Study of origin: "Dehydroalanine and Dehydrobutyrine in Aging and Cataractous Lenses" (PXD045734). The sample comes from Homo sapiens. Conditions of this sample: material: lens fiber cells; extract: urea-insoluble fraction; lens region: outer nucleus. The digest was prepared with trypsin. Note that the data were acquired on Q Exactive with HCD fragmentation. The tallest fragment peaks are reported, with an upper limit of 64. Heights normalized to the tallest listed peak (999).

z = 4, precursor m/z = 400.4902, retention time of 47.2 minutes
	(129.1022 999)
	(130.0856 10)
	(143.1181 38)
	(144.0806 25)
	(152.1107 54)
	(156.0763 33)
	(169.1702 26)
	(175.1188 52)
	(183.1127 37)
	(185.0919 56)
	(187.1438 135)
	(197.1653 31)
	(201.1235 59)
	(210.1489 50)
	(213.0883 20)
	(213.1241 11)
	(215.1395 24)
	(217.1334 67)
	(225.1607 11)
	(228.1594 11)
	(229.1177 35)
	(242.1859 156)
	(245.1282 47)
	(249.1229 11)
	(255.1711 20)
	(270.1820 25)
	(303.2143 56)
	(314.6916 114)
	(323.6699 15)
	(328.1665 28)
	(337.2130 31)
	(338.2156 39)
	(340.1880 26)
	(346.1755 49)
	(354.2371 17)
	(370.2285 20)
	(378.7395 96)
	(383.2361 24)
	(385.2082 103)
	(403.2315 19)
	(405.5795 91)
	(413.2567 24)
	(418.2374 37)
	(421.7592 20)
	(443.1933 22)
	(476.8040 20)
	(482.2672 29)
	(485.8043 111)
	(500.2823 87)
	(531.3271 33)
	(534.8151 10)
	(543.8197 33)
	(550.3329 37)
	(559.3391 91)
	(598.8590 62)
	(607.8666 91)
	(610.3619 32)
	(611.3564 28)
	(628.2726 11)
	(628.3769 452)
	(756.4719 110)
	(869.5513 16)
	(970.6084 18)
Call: [Carbamidomethyl]-VLDPFTIKPLDRK [likely]
Measured neutral mass: 1597.932 Da
Ions assigned: 129.1022 is a1 | 130.0856 is y1-NH3 | 152.1107 is y2^2 | 185.0919 is DP-CO internal | 187.1438 is TI-CO internal | 201.1235 is LD-CO internal | 213.0883 is DP internal | 215.1395 is TI internal | 217.1334 is PF-CO internal | 229.1177 is LD internal | 242.1859 is a2 | 245.1282 is PF internal | 249.1229 is FT internal | 270.1820 is b2 | 303.2143 is y2 | 314.6916 is y5^2 | 328.1665 is PFT-H2O internal | 346.1755 is PFT internal | 370.2285 is y6-NH3^2 | 378.7395 is y6^2 | 385.2082 is b3 | 405.5795 is y10^3 | 418.2374 is y3 | 476.8040 is y8-H2O^2 | 482.2672 is b4 | 485.8043 is y8^2 | 531.3271 is y4 | 534.8151 is b9^2 | 550.3329 is y9-H2O^2 | 559.3391 is y9^2 | 598.8590 is y10-H2O^2 | 607.8666 is y10^2 | 610.3619 is y5-H2O | 611.3564 is y5-NH3 | 628.3769 is y5 | 756.4719 is y6 | 869.5513 is y7 | 970.6084 is y8